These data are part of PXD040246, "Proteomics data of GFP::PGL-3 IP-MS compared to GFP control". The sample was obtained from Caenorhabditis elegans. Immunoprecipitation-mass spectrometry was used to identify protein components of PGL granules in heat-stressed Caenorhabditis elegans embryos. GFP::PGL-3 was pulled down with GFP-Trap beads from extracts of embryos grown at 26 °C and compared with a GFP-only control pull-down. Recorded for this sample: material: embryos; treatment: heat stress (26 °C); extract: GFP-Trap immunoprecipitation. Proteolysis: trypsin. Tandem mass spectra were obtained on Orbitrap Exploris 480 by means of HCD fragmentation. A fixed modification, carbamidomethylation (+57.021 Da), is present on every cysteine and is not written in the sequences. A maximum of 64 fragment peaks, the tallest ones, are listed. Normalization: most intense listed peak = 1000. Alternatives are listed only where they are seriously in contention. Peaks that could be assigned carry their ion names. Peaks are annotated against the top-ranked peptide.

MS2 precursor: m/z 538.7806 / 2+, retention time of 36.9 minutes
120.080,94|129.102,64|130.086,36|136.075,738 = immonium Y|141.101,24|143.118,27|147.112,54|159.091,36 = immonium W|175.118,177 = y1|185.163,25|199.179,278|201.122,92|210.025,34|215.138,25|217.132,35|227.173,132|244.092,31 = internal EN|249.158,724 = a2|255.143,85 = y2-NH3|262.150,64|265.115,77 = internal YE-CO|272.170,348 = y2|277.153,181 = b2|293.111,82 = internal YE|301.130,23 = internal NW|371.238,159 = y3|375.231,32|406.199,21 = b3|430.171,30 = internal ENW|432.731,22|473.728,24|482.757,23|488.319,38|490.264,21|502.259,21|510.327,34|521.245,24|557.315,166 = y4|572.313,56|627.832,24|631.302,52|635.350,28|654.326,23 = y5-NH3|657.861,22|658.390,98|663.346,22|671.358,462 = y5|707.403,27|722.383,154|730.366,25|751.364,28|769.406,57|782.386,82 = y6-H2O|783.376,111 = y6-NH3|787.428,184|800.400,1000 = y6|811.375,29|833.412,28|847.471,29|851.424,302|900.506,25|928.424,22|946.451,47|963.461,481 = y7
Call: IYENWVPR [firm]
PTMs: none | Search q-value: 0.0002 | Protein: UDP-glucose 6-dehydrogenase (sqv-4, Q19905) | Protein positions: 205-212 | Neutral mass: 1075.547 Da